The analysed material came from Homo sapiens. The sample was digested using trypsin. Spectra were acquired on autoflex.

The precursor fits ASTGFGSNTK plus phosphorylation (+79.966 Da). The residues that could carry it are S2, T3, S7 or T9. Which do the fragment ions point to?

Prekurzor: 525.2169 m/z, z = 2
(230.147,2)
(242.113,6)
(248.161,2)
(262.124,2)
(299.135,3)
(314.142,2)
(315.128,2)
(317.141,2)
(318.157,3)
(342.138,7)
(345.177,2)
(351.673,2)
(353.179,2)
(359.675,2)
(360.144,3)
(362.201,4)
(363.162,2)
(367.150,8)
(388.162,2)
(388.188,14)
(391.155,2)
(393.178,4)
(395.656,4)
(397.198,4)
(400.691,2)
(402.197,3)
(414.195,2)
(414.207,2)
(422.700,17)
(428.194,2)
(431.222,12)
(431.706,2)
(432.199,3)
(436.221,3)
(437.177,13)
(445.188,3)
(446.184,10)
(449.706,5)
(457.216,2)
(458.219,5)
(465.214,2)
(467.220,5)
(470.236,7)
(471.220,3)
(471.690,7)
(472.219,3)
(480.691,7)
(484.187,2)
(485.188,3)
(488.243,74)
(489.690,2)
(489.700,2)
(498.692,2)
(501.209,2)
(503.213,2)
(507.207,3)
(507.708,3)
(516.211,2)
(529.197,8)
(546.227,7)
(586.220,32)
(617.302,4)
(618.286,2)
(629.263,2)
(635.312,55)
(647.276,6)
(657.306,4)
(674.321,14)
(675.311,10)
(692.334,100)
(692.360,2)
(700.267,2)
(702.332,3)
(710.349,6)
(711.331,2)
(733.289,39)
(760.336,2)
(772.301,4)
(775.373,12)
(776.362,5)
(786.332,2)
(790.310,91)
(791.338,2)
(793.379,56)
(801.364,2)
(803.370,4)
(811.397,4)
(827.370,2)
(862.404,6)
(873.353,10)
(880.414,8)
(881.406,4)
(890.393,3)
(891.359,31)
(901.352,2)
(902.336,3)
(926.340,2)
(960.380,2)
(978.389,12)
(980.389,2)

The modified site is S7, giving ASTGFGS(+79.97)NTK. Checked against y2 at 248.161 and y3 at 362.201: S7 fits, no fit for T9. A modification at S7 accounts for y5 at 586.220, y6 at 733.289 and y7 at 790.310, whereas one at T3 does not. S7 fits y5 at 586.220, y6 at 733.289 and y7 at 790.310; the alternative, S2, fails to.

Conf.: 99%
Marked peaks:
692.334 y7-H3PO4
790.310 y7
488.243 y5-H3PO4
793.379 y8-H3PO4
635.312 y6-H3PO4
733.289 y6
586.220 y5
891.359 y8
437.177 y8-H2O(2+)
431.222 y4-H3PO4
978.389 y9
446.184 y8(2+)
873.353 y8-H2O
880.414 y9-H3PO4
367.150 y6(2+)
529.197 y4
480.691 y9-H2O(2+)
242.113 b3-H2O
397.198 y8-H3PO4(2+)
362.201 y3
395.656 y7(2+)
393.178 int(STGF)
772.301 y7-H2O
318.157 y6-H3PO4(2+)
299.135 b4-H2O
489.700 y9(2+)
363.162 int(TGFG)
248.161 y2
960.380 y9-H2O
317.141 b4
516.211 precursor-H2O(2+)
345.177 y3-NH3
230.147 y2-H2O